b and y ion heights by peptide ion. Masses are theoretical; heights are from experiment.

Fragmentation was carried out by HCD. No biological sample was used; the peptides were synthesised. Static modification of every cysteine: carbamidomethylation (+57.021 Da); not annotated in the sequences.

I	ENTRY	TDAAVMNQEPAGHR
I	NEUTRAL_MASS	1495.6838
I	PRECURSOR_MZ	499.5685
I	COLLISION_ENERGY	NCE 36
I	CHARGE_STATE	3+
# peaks
175.119 (628) (y1)
217.082 (400) (b2)
269.148 (46) (y5^2)
288.119 (198) (b3)
359.156 (119) (b4)
369.199 (58) (y3)
440.236 (60) (y4)
458.225 (54) (b5)
537.289 (999) (y5)
666.332 (263) (y6)
794.390 (90) (y7)
908.433 (210) (y8)
1039.474 (167) (y9)

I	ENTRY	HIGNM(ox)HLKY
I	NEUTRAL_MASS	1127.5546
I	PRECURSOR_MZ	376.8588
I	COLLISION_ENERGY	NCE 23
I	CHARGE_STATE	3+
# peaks
182.081 (999) (y1)
251.150 (311) (b2)
280.663 (132) (y4^2)
310.176 (389) (y2)
353.658 (443) (b6^2)
410.200 (159) (b7^2)
422.215 (478) (b4)
423.260 (203) (y3)
439.713 (594) (y7^2)
474.248 (658) (b8^2)
496.255 (856) (y8^2)
560.319 (318) (y4)
569.250 (143) (b5)
706.309 (204) (b6)

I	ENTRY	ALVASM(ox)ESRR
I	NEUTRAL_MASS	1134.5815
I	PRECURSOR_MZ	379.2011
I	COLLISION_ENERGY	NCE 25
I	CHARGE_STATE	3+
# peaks
175.119 (24) (y1)
185.128 (160) (b2)
209.630 (7) (y3^2)
284.197 (17) (b3)
347.669 (7) (y5^2)
391.185 (83) (y6^2)
418.252 (9) (y3)
426.703 (425) (y7^2)
476.237 (999) (y8^2)
532.779 (68) (y9^2)

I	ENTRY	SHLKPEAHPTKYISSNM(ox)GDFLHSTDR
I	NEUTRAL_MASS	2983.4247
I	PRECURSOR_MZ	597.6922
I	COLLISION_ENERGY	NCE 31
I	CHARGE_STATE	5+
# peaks
175.119 (338) (y1)
225.098 (77) (b2)
290.146 (26) (y2)
308.146 (486) (y5^2)
338.182 (41) (b3)
364.688 (123) (y6^2)
391.194 (142) (y3)
398.845 (66) (y10^3)
409.560 (68) (b11^3)
436.859 (62) (y11^3)
438.222 (292) (y7^2)
450.738 (30) (b8^2)
463.914 (164) (b12^3)
465.870 (29) (y12^3)
478.226 (752) (y4)
495.736 (156) (y8^2)
501.609 (81) (b13^3)
524.246 (886) (y9^2)
530.619 (57) (b14^3)
549.788 (33) (b10^2)
559.630 (49) (b15^3)
597.764 (999) (y10^2)
613.836 (149) (b11^2)
615.284 (702) (y5)
646.656 (39) (b17^3)
654.786 (205) (y11^2)
695.367 (109) (b12^2)
698.302 (196) (y12^2)
704.006 (50) (b19^3)
728.369 (140) (y6)
741.818 (221) (y13^2)
751.909 (101) (b13^2)
795.425 (84) (b14^2)
798.360 (46) (y14^2)
838.941 (69) (b15^2)
875.437 (121) (y7)
879.891 (40) (y15^2)
895.963 (78) (b16^2)
1047.485 (92) (y9)

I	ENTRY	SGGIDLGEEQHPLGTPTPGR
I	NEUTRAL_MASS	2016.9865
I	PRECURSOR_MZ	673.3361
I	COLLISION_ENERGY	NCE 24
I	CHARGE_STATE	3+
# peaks
145.061 (33) (b2)
175.119 (17) (y1)
202.082 (129) (b3)
315.166 (167) (b4)
329.193 (21) (y3)
430.193 (164) (b5)
448.253 (41) (y9^2)
516.783 (42) (y10^2)
527.294 (68) (y5)
543.277 (121) (b6)
580.812 (28) (y11^2)
600.299 (31) (b7)
628.341 (17) (y6)
645.333 (85) (y12^2)
667.323 (181) (b13^2)
685.363 (39) (y7)
709.855 (117) (y13^2)
729.341 (53) (b8)
738.365 (999) (y14^2)
794.908 (383) (y15^2)
852.421 (977) (y16^2)
895.500 (122) (y9)
908.963 (51) (y17^2)
937.474 (53) (y18^2)
1032.558 (22) (y10)

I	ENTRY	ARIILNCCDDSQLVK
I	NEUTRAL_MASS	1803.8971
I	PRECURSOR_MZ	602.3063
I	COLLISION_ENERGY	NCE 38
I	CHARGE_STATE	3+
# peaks
147.113 (400) (y1)
227.660 (15) (b4^2)
228.146 (208) (b2)
244.166 (15) (y4^2)
246.181 (261) (y2)
284.202 (29) (b5^2)
341.224 (276) (b6^2)
341.230 (276) (b3)
359.265 (165) (y3)
421.239 (57) (b7^2)
454.314 (999) (b4)
487.324 (46) (y4)
501.255 (8) (b8^2)
562.739 (13) (y9^2)
567.398 (728) (b5)
574.356 (199) (y5)
681.441 (653) (b6)
689.383 (222) (y6)
804.410 (295) (y7)
841.471 (78) (b7)
964.440 (110) (y8)
1116.529 (18) (b9)
1124.471 (27) (y9)
1231.556 (16) (b10)
1238.514 (6) (y10)
1318.588 (7) (b11)
1446.646 (14) (b12)

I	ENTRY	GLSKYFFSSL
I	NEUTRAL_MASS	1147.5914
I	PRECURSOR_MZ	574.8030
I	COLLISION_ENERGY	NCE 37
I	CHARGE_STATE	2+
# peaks
132.102 (931) (y1)
171.113 (272) (b2)
219.134 (999) (y2)
258.145 (87) (b3)
306.166 (67) (y3)
386.240 (84) (b4)
453.234 (23) (y4)
509.256 (21) (b9^2)
549.303 (181) (b5)
696.372 (282) (b6)
843.440 (77) (b7)
891.461 (15) (y7)
978.493 (48) (y8)

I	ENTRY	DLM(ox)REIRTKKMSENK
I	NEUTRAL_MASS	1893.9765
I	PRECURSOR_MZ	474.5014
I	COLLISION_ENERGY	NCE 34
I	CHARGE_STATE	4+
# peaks
147.113 (767) (y1)
229.118 (118) (b2)
239.119 (25) (y4^2)
261.156 (575) (y2)
304.639 (87) (y5^2)
368.687 (80) (y6^2)
390.198 (95) (y3)
412.236 (999) (y10^3)
429.912 (499) (b10^3)
432.734 (55) (y7^2)
455.250 (98) (y11^3)
465.745 (389) (b7^2)
473.592 (320) (b11^3)
477.230 (839) (y4)
483.258 (34) (y8^2)
502.602 (89) (b12^3)
507.284 (96) (y12^3)
545.617 (364) (b13^3)
556.296 (171) (y13^3)
561.308 (47) (y9^2)
580.316 (327) (b9^2)
583.631 (358) (b14^3)
608.271 (432) (y5)
644.364 (278) (b10^2)
661.297 (285) (b5)
709.884 (52) (b11^2)

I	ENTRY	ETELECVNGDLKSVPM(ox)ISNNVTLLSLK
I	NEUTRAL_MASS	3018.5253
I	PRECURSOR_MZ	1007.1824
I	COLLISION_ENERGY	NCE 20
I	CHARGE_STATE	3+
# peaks
231.098 (27) (b2)
347.229 (59) (y3)
360.140 (61) (b3)
473.224 (68) (b4)
602.267 (84) (b5)
674.445 (31) (y6)
723.405 (999) (y13^2)
738.338 (74) (b13^2)
762.297 (36) (b6)
772.939 (28) (y14^2)
787.872 (82) (b14^2)
861.366 (63) (b7)
880.503 (74) (y16^2)
937.045 (46) (y17^2)
966.458 (41) (b17^2)
1023.069 (87) (y19^2)
1080.091 (211) (y20^2)
1088.631 (92) (y10)
1129.625 (81) (y21^2)
1209.640 (191) (y22^2)
1274.161 (118) (y23^2)
1330.703 (56) (y24^2)
1445.803 (303) (y13)
1574.737 (190) (b14)

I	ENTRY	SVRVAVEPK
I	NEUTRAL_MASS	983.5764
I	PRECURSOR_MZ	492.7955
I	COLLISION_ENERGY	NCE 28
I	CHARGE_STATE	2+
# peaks
147.113 (53) (y1)
187.108 (10) (b2)
244.166 (848) (y2)
257.161 (2) (b5^2)
306.695 (5) (b6^2)
343.209 (20) (b3)
371.216 (19) (b7^2)
373.208 (19) (y3)
399.745 (3) (y7^2)
419.743 (9) (b8^2)
442.277 (7) (b4)
449.279 (2) (y8^2)
472.277 (8) (y4)
513.314 (29) (b5)
543.314 (8) (y5)
612.383 (128) (b6)
642.382 (20) (y6)
741.425 (999) (b7)
798.483 (6) (y7)
838.478 (8) (b8)

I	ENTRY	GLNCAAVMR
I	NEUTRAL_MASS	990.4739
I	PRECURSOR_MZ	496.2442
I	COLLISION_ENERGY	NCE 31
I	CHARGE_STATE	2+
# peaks
171.113 (352) (b2)
175.119 (321) (y1)
285.156 (142) (b3)
306.159 (282) (y2)
354.170 (124) (y6^2)
405.228 (344) (y3)
411.191 (220) (y7^2)
445.186 (42) (b4)
467.733 (86) (y8^2)
476.265 (819) (y4)
547.302 (999) (y5)
707.333 (716) (y6)
821.376 (964) (y7)

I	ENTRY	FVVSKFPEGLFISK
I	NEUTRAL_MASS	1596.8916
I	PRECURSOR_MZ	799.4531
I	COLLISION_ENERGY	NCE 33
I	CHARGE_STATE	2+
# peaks
147.113 (120) (y1)
234.145 (419) (y2)
247.144 (964) (b2)
346.213 (167) (b3)
347.229 (153) (y3)
433.245 (110) (b4)
445.753 (21) (y8^2)
494.297 (175) (y4)
496.266 (10) (b9^2)
519.287 (32) (y9^2)
552.808 (18) (b10^2)
561.340 (87) (b5)
583.334 (67) (y10^2)
607.381 (27) (y5)
626.342 (14) (b11^2)
626.850 (97) (y11^2)
664.403 (149) (y6)
676.385 (176) (y12^2)
708.408 (272) (b6)
725.919 (47) (y13^2)
726.400 (30) (b13^2)
793.445 (47) (y7)
805.461 (16) (b7)
890.498 (999) (y8)
934.503 (16) (b8)
991.525 (34) (b9)
1037.567 (586) (y9)
1104.609 (82) (b10)
1165.662 (136) (y10)
1251.677 (74) (b11)
1252.694 (343) (y11)
1351.762 (166) (y12)
1364.761 (30) (b12)

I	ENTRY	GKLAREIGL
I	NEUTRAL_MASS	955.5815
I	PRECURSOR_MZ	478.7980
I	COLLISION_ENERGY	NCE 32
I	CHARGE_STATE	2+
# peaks
132.102 (78) (y1)
186.124 (278) (b2)
189.123 (91) (y2)
299.208 (75) (b3)
302.207 (9) (y3)
328.198 (29) (b6^2)
370.245 (9) (b4)
384.740 (38) (b7^2)
386.240 (8) (y7^2)
413.251 (35) (b8^2)
450.287 (47) (y8^2)
526.346 (19) (b5)
587.351 (78) (y5)
655.389 (87) (b6)
658.388 (519) (y6)
768.473 (89) (b7)
771.472 (999) (y7)
825.494 (81) (b8)